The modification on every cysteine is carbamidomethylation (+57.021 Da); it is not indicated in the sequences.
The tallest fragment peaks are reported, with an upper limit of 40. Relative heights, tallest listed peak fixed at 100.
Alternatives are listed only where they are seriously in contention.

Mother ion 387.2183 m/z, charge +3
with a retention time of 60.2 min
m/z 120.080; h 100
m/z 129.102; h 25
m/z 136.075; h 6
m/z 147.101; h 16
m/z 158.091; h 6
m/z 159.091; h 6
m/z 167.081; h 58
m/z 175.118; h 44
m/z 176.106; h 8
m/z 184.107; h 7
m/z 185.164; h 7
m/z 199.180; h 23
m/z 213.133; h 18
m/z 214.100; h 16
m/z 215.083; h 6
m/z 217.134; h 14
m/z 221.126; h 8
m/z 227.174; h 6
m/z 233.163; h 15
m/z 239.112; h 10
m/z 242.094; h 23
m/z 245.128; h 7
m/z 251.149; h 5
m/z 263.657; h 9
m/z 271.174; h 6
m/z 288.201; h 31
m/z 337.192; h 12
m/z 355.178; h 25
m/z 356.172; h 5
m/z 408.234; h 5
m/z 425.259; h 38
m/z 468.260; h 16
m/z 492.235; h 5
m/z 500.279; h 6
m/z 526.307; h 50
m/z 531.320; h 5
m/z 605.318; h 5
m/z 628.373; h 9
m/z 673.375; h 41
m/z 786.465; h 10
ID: QMLLFTHIR with an M+1 precursor - very likely
Matched intensity: 70%
Neutral mass: 1158.633 Da (M+1 peak)
Order not shown by the fragments: Q1-L3
Fragment matches:
y(1)	175.12
y(2)	288.20
y(3)	425.26
y(3)^2+	213.13
y(4)	526.31
y(4)^2+	263.66
y(5)	673.38
y(5)^2+	337.19
y(6)	786.47
y(1)-NH3	158.09
y(2)-NH3	271.17
y(3)-NH3	408.23
b(2)-H2O	242.09
b(3)-H2O	355.18
b(4)-H2O	468.26
int(LL-CO)	199.18
int(ML-CO)	217.13
int(LL)	227.17
int(TH)	239.11
int(ML)	245.13
int(HI)	251.15
Imm-F	120.08

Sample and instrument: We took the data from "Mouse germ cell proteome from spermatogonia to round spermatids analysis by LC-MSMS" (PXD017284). The specimen is from Mus musculus. Recorded for this sample: material: male germ cells; fraction: fraction 5. The proteins were cleaved with trypsin. Setup: Q Exactive HF, HCD.